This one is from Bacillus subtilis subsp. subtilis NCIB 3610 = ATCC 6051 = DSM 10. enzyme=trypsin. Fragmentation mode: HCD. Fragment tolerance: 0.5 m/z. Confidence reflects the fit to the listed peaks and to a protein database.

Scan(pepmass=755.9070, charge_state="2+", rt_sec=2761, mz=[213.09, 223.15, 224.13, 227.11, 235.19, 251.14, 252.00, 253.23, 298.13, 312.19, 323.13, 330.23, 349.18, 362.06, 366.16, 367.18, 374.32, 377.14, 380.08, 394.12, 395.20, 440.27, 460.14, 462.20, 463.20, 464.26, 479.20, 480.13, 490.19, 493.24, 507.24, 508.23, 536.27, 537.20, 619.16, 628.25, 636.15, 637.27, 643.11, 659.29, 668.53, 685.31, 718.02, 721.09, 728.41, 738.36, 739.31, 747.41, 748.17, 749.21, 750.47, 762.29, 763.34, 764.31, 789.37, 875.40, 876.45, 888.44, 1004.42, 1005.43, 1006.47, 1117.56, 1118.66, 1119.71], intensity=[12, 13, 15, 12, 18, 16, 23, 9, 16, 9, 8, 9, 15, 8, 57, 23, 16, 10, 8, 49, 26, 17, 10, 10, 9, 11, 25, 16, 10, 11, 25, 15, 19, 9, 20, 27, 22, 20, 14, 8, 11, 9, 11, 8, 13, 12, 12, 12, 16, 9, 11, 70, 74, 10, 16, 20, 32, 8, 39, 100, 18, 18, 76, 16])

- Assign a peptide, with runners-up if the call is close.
  AANHLEIPEFLTR, confident

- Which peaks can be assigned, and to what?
  366.16 [a4]; 377.14 [b4-NH3]; 394.12 [b4]; 479.20 [a5]; 490.19 [b5-NH3]; 507.24 [b5]; 536.27 [y4]; 537.20 [y4 isotope]; 636.15 [b6]; 762.29 [y6]; 875.40 [y7]; 1004.42 [y8]; 1117.56 [y9]

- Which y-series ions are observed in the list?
  y4, y6, y7, y8 and y9.

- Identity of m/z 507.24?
  The signal at m/z 507.24 corresponds to b5, namely the first 5 residues (AANHL), charge 1+.